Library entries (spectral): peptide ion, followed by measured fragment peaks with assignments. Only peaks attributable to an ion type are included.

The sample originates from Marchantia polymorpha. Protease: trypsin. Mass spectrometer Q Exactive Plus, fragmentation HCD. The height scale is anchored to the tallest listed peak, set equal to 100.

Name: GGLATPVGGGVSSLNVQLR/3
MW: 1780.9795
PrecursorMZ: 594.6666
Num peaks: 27
175.118 30 y1
200.138 15 a3
228.133 60 b3
254.149 12 PVG internal
271.175 12 y2-NH3
288.202 24 y2
299.170 19 b4
311.170 19 PVGG internal
355.196 13 TPVG internal
368.192 10 PVGGG internal
372.223 16 a5
382.207 25 b5-H2O
400.218 27 b5
416.260 35 y3
467.261 14 PVGGGV internal
515.328 36 y4
612.339 9 y5-NH3
629.371 100 y5
683.373 8 y14-NH3(2+)
691.890 36 y14(2+)
733.413 11 y15-H2O(2+)
742.453 28 y6
749.391 14 b10-H2O
767.403 11 b10
916.517 69 y8
1129.631 8 y11
1186.650 41 y12
Match confidence: 99%